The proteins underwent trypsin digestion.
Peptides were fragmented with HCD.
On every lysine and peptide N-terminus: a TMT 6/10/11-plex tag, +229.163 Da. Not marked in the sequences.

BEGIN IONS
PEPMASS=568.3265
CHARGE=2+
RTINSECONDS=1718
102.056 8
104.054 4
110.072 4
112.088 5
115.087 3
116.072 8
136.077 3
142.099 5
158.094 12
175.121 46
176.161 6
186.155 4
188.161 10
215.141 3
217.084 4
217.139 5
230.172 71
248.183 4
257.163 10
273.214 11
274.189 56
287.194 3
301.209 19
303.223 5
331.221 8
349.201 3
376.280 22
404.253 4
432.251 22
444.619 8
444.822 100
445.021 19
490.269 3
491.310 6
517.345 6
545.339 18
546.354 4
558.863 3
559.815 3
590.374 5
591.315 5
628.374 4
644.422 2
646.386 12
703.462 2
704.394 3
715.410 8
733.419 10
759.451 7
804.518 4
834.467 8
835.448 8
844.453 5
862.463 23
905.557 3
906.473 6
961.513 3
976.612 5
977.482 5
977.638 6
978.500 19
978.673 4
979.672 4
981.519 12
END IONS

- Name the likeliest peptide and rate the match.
  AMITSEVR
Confidence: 99%
Alternative assignments: none in contention

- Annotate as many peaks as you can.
  m/z 102.06: imm E
m/z 104.05: imm M
m/z 112.09: imm R-NH3
m/z 158.09: y1-NH3
m/z 175.12: y1
m/z 215.14: internal-IT
m/z 217.08: internal-SE
m/z 230.17: intact tag
m/z 257.16: y2-NH3
m/z 273.21: a1
m/z 274.19: y2
m/z 301.21: b1
m/z 404.25: a2
m/z 432.25: b2
m/z 490.27: y4
m/z 517.35: a3
m/z 545.34: b3
m/z 559.82: precursor-NH3 2+
m/z 591.32: y5
m/z 628.37: b4-H2O
m/z 646.39: b4
m/z 704.39: y6
m/z 715.41: b5-H2O
m/z 733.42: b5
m/z 834.47: a6
m/z 835.45: y7
m/z 844.45: b6-H2O
m/z 862.46: b6
m/z 961.51: b7

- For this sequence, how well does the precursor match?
  Against the calculated m/z of 568.3208, the error is +10.1 ppm.

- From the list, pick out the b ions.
  b1, b2, b3, b4, b5, b6 and b7.

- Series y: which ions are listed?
  y1, y2, y4, y5, y6 and y7.

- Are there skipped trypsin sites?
  Missed sites: 0.